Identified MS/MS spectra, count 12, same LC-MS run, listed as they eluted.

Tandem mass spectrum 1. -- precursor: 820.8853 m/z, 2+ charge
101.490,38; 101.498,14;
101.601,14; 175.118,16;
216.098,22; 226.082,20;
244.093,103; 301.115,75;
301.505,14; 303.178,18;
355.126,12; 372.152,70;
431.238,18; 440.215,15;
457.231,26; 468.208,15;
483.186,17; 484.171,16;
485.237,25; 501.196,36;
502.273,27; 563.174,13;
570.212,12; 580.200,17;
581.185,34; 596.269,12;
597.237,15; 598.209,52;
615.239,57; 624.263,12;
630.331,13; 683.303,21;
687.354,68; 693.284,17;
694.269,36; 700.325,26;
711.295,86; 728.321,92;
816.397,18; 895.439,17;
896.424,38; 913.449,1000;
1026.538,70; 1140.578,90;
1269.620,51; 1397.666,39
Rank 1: NEGAENIPEGQAQQR
Reliability: secure
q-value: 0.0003
Ion assignments:
y1 175.118
a2 216.098
b2-18 226.082
b2 244.093
b3 301.115
y2 303.178
b4-17 355.126
b4 372.152
y3 431.238
y8^2 457.231
b5-18 483.186
b5-17 484.171
b5 501.196
y4 502.273
b6-17 598.209
b6 615.239
y5 630.331
y6 687.354
a7 700.325
b7-17 711.295
b7 728.321
y7 816.397
y8-18 895.439
y8-17 896.424
y8 913.449
y9 1026.538
y10 1140.578
y11 1269.620
y13 1397.666

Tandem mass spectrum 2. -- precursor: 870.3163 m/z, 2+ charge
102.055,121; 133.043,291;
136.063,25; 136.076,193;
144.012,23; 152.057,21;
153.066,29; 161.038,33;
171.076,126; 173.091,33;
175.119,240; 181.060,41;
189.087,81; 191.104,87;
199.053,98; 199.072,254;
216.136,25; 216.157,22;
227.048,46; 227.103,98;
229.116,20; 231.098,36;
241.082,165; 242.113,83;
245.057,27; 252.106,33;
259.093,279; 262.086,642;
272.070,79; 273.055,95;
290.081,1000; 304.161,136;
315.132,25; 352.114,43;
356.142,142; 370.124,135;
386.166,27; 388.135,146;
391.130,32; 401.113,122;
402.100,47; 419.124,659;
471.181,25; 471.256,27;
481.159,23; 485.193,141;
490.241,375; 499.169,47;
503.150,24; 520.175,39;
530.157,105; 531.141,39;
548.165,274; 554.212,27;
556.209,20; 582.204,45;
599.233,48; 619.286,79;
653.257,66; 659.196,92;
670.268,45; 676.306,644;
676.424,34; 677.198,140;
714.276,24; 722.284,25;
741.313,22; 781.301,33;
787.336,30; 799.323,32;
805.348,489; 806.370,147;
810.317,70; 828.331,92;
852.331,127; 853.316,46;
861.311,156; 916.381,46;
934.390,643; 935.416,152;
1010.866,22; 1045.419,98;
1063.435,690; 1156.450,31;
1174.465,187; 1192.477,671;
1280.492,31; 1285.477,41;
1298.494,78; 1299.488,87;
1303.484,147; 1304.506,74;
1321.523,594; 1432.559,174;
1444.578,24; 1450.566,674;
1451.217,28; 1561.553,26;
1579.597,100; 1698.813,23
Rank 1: C[Carbamidomethyl]EEEEEEEGEWER
Reliability: secure
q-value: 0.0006
Ion assignments:
imm. E 102.055
a1 133.043
y1 175.119
int(EE-28) 231.098
int(EE-18) 241.082
int(EE) 259.093
a2 262.086
b2-18 272.070
b2 290.081
y2 304.161
int(EEE-18) 370.124
int(EEE) 388.135
a3 391.130
b3-18 401.113
b3 419.124
y3 490.241
a4 520.175
b4-18 530.157
b4 548.165
y4 619.286
b5-18 659.196
y5 676.306
y12-18^2 781.301
y6-18 787.336
y6 805.348
prec-18^2 861.311
y7-18 916.381
y7 934.390
y8-18 1045.419
y8 1063.435
y9-18 1174.465
y9 1192.477
y10 1321.523
y11-18 1432.559
y11 1450.566
y12 1579.597

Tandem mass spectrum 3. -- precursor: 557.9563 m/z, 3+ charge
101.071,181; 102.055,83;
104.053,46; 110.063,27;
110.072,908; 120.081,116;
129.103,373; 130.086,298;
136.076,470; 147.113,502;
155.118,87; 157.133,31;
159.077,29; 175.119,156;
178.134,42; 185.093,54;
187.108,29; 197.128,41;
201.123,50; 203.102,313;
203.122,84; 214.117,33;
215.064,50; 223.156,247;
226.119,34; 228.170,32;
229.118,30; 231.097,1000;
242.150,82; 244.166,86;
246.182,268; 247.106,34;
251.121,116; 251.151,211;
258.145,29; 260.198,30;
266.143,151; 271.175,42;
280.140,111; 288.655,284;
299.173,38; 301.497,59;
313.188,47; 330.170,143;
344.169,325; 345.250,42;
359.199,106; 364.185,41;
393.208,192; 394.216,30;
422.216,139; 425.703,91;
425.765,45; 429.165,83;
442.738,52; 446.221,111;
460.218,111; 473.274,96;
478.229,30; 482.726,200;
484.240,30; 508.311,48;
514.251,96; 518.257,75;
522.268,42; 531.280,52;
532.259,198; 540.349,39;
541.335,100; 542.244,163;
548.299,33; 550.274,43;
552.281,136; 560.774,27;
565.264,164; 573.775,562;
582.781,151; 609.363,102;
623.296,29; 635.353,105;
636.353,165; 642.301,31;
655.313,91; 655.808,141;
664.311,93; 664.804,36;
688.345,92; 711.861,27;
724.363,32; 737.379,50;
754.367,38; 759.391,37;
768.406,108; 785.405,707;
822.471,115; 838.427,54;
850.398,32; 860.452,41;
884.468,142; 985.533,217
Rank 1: HLGNHQYNVTYVVK
Reliability: secure
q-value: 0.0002
Ion assignments:
imm. Q 101.071
imm. H 110.072
y1-18 129.103
y1-17 130.086
imm. Y 136.076
y1 147.113
int(VT) 201.123
int(NV) 214.117
a2 223.156
y2-18 228.170
y2 246.182
b2 251.151
b5^2 280.140
b6^2 344.169
y3 345.250
int(VTY) 364.185
b4 422.216
b7^2 425.703
int(YNVT) 478.229
b8^2 482.726
y4 508.311
b9^2 532.259
b5-17 542.244
y9-18^2 548.299
prec-17^3 552.281
b10-18^2 573.775
b10^2 582.781
y5 609.363
b11-18^2 655.313
b11-17^2 655.808
b11^2 664.311
b13-18^2 754.367
y13-17^2 759.391
y7 822.471
b7 850.398
y8 985.533

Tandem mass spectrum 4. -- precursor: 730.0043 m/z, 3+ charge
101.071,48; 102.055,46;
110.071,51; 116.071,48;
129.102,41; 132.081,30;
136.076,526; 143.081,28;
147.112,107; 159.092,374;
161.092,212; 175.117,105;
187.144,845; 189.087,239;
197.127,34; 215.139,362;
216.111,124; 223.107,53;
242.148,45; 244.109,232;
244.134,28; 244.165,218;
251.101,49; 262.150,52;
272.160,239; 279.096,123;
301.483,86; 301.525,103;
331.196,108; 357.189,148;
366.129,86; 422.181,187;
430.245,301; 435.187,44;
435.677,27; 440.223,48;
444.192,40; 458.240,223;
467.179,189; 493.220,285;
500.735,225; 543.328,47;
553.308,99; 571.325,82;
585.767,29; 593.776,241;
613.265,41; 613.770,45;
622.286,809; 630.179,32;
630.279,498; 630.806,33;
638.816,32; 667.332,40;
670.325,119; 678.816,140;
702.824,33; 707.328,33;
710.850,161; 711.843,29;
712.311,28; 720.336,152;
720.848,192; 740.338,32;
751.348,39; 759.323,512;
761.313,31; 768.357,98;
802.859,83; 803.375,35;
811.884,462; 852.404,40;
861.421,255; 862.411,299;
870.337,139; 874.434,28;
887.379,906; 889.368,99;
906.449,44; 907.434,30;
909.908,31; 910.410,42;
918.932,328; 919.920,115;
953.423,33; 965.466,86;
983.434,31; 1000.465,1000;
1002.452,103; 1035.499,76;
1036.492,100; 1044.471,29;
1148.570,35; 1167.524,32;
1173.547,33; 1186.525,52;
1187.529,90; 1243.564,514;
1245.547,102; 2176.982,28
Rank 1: TSYDVSDSGQLEHVAMHSPK
Reliability: secure
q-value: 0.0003
Ion assignments:
imm. Q 101.071
imm. E 102.055
imm. H 110.071
y1-18 129.102
imm. Y 136.076
y1 147.112
a2 161.092
b2 189.087
y2 244.165
y3 331.196
int(SYD) 366.129
b4 467.179
y11^2 638.816
y12^2 667.332
y6 670.325
y13^2 710.850
y14^2 768.357
y15-18^2 802.859
y15-17^2 803.375
y15^2 811.884
y16-18^2 852.404
y16^2 861.421
y8 906.449
y17-18^2 909.908
y17-17^2 910.410
y17^2 918.932
y18^2 1000.465
y9 1035.499
y10 1148.570

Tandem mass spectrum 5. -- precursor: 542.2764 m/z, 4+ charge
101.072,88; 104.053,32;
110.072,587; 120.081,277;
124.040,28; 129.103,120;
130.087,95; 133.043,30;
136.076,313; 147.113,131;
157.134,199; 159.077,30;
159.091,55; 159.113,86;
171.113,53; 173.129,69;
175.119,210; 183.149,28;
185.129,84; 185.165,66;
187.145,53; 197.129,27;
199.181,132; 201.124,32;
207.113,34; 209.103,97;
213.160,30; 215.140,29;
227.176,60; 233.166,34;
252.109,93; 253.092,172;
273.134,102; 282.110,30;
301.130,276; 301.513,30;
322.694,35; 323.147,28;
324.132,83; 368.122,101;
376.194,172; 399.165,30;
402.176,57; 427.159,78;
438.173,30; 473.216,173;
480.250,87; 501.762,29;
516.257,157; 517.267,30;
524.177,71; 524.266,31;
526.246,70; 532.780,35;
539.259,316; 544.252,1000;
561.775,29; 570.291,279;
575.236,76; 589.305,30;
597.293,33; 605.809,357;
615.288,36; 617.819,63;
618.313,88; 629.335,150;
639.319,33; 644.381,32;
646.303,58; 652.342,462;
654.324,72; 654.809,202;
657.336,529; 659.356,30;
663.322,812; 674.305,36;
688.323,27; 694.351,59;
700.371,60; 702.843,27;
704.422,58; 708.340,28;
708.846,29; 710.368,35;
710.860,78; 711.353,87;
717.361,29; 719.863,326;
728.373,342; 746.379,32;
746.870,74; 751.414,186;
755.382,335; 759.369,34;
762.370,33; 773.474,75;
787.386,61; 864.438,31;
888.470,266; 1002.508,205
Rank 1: HYTAAIALDAHNHVLYSNR
Reliability: secure
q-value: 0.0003
Ion assignments:
imm. H 110.072
imm. Y 136.076
int(AI-28) 157.134
y1 175.119
int(AI) 185.129
int(VL-28) 185.165
int(AH) 209.103
int(VL) 213.160
int(HN) 252.109
a2 273.134
b2 301.130
int(AHN) 323.147
int(DAH) 324.132
y3 376.194
b3 402.176
int(DAHN) 438.173
b4 473.216
y12^3 480.250
y8^2 501.762
a5 516.257
b5-18 526.246
y4 539.259
b5 544.252
y9-17^2 561.775
y9^2 570.291
y10-17^2 597.293
y10^2 605.809
b6-18 639.319
y5 652.342
y11-17^2 654.809
b6 657.336
y11^2 663.322
b13^2 708.340
b13^2 13C 708.846
b7-18 710.368
y12-18^2 710.860
y12-17^2 711.353
y12^2 719.863
b7 728.373
y13-18^2 746.379
y13-17^2 746.870
y6 751.414
y13^2 755.382
y7 888.470
y8 1002.508

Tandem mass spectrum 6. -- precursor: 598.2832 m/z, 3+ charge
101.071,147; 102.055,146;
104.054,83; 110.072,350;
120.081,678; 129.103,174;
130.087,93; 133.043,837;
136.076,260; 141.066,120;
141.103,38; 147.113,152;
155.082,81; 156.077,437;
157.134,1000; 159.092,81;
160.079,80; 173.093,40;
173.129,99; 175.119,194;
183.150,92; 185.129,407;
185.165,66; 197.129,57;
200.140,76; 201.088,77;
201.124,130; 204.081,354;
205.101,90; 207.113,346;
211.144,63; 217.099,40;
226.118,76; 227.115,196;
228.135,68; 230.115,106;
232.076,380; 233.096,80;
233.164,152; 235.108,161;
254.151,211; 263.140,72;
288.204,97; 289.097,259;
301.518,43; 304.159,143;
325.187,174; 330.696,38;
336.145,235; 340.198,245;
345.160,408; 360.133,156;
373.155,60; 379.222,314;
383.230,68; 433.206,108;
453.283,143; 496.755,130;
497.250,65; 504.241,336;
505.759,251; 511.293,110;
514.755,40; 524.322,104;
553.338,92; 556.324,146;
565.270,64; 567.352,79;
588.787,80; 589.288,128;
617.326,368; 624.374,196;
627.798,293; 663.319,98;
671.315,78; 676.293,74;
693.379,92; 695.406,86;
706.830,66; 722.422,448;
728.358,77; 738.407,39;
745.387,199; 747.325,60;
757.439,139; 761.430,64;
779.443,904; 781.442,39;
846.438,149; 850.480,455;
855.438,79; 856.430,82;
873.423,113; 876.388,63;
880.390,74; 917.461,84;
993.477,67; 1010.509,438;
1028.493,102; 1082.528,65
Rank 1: MTQDSLAEATQLAEER
Reliability: probable
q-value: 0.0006
Ion assignments:
imm. Q 101.071
imm. E 102.055
imm. M 104.054
y1 175.119
a2 205.101
b2 233.096
y2 304.159
y3 433.206
y4 504.241
y9-18^2 514.755
y5 617.326
b6 676.293
y6-17 728.358
y6 745.387
b7 747.325
y7 846.438
b8 876.388
y8 917.461
y9-18 1028.493

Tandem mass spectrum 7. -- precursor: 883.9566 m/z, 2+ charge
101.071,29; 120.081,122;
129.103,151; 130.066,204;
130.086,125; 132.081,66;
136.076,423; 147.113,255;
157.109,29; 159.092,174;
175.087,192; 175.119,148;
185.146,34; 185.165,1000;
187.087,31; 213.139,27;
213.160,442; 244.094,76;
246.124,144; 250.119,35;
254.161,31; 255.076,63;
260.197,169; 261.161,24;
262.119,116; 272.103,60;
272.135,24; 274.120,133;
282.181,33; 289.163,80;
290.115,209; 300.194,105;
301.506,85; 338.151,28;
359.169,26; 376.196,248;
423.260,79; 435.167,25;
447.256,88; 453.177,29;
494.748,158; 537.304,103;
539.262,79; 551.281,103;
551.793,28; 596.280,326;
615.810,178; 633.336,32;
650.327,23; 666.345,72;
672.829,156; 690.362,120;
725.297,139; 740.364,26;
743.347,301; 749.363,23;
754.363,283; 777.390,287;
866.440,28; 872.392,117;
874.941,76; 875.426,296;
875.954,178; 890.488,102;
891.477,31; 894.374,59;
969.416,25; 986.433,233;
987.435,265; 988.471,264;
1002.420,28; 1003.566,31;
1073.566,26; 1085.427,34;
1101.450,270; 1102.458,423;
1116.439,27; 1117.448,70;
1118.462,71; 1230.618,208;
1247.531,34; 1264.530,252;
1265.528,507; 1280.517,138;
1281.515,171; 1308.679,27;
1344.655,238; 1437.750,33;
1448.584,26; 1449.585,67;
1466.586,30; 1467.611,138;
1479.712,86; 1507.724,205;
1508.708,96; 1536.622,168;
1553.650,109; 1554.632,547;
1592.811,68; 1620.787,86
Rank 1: RPGSQYGELIENYIK
Reliability: secure
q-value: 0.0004
Ion assignments:
imm. Q 101.071
y1-18 129.103
y1-17 130.086
imm. Y 136.076
y1 147.113
b2 254.161
y2 260.197
y3 423.260
b9^2 494.748
y4 537.304
b10^2 551.281
b11^2 615.810
y5 666.345
b12^2 672.829
b13^2 754.363
b11 1230.618
b12 1344.655
b13 1507.724
y14-18 1592.811
b14 1620.787

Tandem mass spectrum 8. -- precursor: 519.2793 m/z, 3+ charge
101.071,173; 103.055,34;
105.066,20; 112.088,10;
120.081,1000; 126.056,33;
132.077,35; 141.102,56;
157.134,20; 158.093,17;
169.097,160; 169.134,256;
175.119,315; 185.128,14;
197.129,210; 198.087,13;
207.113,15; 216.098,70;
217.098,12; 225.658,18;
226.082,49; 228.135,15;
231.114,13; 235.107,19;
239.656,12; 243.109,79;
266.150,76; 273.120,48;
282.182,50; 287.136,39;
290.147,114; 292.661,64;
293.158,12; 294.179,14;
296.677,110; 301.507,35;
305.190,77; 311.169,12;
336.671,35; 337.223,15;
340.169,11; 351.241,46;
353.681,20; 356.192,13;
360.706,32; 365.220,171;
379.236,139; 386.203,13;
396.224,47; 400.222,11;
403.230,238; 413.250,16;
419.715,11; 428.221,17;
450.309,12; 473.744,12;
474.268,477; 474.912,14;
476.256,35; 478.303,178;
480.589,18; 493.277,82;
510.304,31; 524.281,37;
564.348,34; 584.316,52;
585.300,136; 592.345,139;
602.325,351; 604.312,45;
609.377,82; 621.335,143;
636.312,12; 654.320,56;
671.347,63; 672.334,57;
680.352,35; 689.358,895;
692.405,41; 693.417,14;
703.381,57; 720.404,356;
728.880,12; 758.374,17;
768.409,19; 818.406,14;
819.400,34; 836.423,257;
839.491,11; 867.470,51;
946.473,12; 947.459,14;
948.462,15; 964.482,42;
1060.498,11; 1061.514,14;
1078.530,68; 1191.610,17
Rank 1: VPPAINQFSQALDR
Reliability: secure
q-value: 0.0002
Ion assignments:
imm. Q 101.071
imm. R-17 112.088
imm. F 120.081
int(PA-28) 141.102
int(AI-28) 157.134
y1-17 158.093
int(PA) 169.097
a2 169.134
y1 175.119
int(AI) 185.128
b2 197.129
int(SQ-18) 198.087
int(FS-28) 207.113
int(SQ) 216.098
int(FS-18) 217.098
int(IN) 228.135
int(FS) 235.107
int(NQ) 243.109
int(PPA) 266.150
y2-17 273.120
int(PAI) 282.182
int(SQA) 287.136
y2 290.147
y5-18^2 292.661
b3 294.179
y6-17^2 336.671
a4 337.223
int(INQ) 356.192
b4 365.220
int(PPAI) 379.236
y3-17 386.203
int(PAIN) 396.224
int(SQAL) 400.222
y3 403.230
a5 450.309
y8-18^2 473.744
y4 474.268
b5 478.303
int(PPAIN) 493.277
int(PAINQ) 524.281
a6 564.348
y5-18 584.316
y5-17 585.300
b6 592.345
y5 602.325
int(PPAINQ) 621.335
y6-18 671.347
y6-17 672.334
y12^2 680.352
y6 689.358
a7 692.405
b7-17 703.381
b7 720.404
y13^2 728.880
y7-18 818.406
y7-17 819.400
y7 836.423
b8 867.470
y8-18 946.473
y8-17 947.459
y8-17 13C 948.462
y8 964.482
y9 1078.530
y10 1191.610

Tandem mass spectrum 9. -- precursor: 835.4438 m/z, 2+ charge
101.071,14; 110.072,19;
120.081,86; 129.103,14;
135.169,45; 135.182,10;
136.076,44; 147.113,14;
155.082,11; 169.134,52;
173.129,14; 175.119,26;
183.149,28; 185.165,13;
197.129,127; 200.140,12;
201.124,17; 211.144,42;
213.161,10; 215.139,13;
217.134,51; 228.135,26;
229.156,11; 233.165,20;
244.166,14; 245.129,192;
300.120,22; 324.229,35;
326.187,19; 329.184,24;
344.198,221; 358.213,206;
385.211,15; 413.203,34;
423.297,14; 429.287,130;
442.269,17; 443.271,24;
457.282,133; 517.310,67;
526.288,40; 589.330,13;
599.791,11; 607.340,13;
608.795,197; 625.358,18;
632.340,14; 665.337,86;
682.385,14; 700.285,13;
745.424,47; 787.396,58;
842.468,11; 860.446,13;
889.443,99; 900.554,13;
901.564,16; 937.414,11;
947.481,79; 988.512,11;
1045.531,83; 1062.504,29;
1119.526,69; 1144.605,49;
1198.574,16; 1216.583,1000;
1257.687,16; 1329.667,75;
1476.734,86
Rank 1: SDPLLVGVPASENPFK
Reliability: probable
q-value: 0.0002
Ion assignments:
imm. F 120.081
y1-18 129.103
y1 147.113
b3 300.120
a4 385.211
b4 413.203
b5 526.288
b6-18 607.340
b6 625.358
b7 682.385
y8 889.443
y9 988.512
y10 1045.531
y11 1144.605
y12 1257.687

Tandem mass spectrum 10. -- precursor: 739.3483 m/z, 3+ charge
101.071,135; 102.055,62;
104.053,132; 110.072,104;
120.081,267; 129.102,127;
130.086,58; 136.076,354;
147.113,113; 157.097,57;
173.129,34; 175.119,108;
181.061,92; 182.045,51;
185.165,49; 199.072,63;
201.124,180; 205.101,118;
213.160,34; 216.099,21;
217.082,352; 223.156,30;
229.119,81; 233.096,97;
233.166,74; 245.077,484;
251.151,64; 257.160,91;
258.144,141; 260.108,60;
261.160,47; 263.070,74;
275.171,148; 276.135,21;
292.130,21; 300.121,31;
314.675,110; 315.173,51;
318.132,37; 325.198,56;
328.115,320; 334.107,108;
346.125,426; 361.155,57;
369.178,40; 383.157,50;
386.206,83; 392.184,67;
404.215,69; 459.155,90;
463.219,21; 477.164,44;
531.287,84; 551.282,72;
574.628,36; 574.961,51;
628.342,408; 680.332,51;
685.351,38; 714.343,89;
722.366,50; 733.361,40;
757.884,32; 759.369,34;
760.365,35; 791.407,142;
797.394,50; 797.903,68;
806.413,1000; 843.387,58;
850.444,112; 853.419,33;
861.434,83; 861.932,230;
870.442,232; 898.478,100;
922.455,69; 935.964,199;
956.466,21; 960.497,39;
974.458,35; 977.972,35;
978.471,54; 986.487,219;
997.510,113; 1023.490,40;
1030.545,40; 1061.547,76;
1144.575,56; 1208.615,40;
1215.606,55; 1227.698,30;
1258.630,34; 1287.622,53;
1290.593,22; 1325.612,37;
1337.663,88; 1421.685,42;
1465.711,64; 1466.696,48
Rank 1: DETMQPARPSFLEYFEQK
Reliability: secure
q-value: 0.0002
Ion assignments:
imm. Q 101.071
imm. E 102.055
imm. M 104.053
imm. F 120.081
y1-18 129.102
y1-17 130.086
imm. Y 136.076
y1 147.113
int(TM-28) 205.101
a2 217.082
int(TM) 233.096
int(FL-28) 233.166
b2 245.077
y2-18 257.160
y2-17 258.144
int(MQ) 260.108
int(FL) 261.160
y2 275.171
a3 318.132
int(PAR) 325.198
b3-18 328.115
b3 346.125
int(TMQ) 361.155
y3-18 386.206
y3 404.215
b4-18 459.155
b4 477.164
y4 551.282
y5 714.343
y11^2 722.366
y12^2 757.884
y13-17^2 797.903
y13^2 806.413
y6 843.387
y14-18^2 861.434
y14-17^2 861.932
y14^2 870.442
y15^2 935.964
y7 956.466
y16-17^2 977.972
y16-17^2 13C 978.471
y16^2 986.487
y10 1287.622
Probable second peptide in the scan: DLYANTVLSGGTTMYPGIADR, charge 3, m/z 739.03; its peaks: y1 175.119, b2 229.119, b3 392.184, b4 463.219, y5 531.287, y6 628.342, y7 791.407, y9 1023.490, y13 1325.612

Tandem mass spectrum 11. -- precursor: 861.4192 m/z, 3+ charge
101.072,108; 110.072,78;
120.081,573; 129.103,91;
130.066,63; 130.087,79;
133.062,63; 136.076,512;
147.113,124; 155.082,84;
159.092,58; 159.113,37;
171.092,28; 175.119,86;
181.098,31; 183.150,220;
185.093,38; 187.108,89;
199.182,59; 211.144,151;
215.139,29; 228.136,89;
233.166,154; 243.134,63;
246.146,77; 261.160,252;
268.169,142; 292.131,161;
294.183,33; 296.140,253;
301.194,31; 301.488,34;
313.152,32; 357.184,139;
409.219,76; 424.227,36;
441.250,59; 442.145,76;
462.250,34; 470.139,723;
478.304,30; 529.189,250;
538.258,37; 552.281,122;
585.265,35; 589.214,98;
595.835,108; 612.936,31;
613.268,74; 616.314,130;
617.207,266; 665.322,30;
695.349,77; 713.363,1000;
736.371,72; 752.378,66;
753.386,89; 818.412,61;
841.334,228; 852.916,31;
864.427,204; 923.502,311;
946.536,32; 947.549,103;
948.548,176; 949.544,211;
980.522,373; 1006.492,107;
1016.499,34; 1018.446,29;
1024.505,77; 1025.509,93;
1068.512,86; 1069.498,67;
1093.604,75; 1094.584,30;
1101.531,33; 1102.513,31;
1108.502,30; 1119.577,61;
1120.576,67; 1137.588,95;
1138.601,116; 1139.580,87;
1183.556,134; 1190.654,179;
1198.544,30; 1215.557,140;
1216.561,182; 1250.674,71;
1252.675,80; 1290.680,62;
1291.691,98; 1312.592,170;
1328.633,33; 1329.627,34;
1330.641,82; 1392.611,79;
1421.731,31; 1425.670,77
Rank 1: FLYQPSGAPSDNDPLGPLPPGWEK
Reliability: probable
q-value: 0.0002
Ion assignments:
imm. Q 101.072
imm. F 120.081
y1-18 129.103
y2-17^2 130.066
y1-17 130.087
imm. Y 136.076
y1 147.113
imm. W 159.092
a2 233.166
b2 261.160
int(QPS) 313.152
y6^2 357.184
b3 424.227
y8^2 462.250
int(PLGPL) 478.304
int(PSDND) 529.189
b4 552.281
y11^2 595.835
y5 616.314
y6-18 695.349
y6 713.363
b6 736.371
b8 864.427
y8 923.502
y9 980.522
y10 1093.604
y11 1190.654
b13 1392.611

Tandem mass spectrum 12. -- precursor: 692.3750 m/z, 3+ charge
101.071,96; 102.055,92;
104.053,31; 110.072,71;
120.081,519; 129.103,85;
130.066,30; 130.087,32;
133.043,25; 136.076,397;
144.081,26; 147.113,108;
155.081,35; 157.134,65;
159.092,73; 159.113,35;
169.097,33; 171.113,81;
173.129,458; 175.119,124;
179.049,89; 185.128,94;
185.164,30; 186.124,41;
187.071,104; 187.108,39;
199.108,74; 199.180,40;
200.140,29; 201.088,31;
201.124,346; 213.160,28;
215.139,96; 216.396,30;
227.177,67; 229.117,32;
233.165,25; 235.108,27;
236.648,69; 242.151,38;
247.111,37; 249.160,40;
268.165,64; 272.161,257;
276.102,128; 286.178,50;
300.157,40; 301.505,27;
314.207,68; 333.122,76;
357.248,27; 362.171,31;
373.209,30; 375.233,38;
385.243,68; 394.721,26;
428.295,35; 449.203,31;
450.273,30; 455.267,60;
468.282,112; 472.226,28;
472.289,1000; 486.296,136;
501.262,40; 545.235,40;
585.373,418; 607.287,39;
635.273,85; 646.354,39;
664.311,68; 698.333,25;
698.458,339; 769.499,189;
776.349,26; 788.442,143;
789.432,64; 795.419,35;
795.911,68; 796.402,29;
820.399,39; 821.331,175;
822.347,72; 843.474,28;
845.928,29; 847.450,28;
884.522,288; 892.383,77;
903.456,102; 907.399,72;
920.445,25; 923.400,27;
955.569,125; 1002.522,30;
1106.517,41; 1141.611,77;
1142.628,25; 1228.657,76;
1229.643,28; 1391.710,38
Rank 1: TVALTPTYSGEADALLPSLR
Reliability: secure
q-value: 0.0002
Ion assignments:
imm. E 102.055
imm. Y 136.076
int(AL-28) 157.134
int(VA) 171.113
a2 173.129
y1 175.119
int(AL) 185.128
int(GE) 187.071
int(TP) 199.108
int(LL-28) 199.180
int(EA) 201.088
b2 201.124
int(LT) 215.139
int(LL) 227.177
y4^2 236.648
int(ALT-18) 268.165
b3 272.161
int(ALT) 286.178
int(TPT) 300.157
a4 357.248
int(PTY) 362.171
y3 375.233
b4 385.243
int(PTYS) 449.203
y4-17 455.267
b5-18 468.282
y4 472.289
b5 486.296
y5 585.373
y6 698.458
y7 769.499
y15^2 795.419
y16^2 845.928
b8 847.450
y8 884.522
y9 955.569
y11 1141.611
y12 1228.657
y13 1391.710

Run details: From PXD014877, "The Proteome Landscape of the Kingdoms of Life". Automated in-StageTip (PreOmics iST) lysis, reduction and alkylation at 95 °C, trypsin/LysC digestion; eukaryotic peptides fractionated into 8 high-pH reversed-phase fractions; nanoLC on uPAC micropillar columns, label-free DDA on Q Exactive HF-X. The peptides come from proteins digested with trypsin. MS2 fragmentation method: HCD.